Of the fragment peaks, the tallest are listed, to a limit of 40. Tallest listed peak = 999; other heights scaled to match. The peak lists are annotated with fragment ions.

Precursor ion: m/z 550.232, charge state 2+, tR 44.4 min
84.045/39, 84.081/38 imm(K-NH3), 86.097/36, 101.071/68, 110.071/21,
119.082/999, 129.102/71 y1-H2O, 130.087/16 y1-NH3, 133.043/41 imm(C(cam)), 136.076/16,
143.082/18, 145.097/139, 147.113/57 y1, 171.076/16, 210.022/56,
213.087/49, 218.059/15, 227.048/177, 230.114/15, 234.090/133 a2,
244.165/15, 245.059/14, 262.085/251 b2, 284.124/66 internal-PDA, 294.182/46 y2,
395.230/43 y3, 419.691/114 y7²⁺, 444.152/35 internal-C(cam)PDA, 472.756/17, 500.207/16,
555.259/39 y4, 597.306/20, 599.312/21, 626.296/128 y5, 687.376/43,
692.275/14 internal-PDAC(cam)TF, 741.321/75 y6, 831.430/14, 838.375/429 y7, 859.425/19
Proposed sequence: TC(cam)PDAC(cam)TFK (confidence 99%)
Mods: carbamidomethylation on C2 and carbamidomethylation on C6
Calculated monoisotopic mass: 1098.4474 Da
Intensity explained: 46%
Source protein: Integrin beta-3 (ITGB3, P05106)
Protein's organism: Homo sapiens
Neutral mass: 1098.449 Da

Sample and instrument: Organism: Homo sapiens. Fragmentation mode: HCD.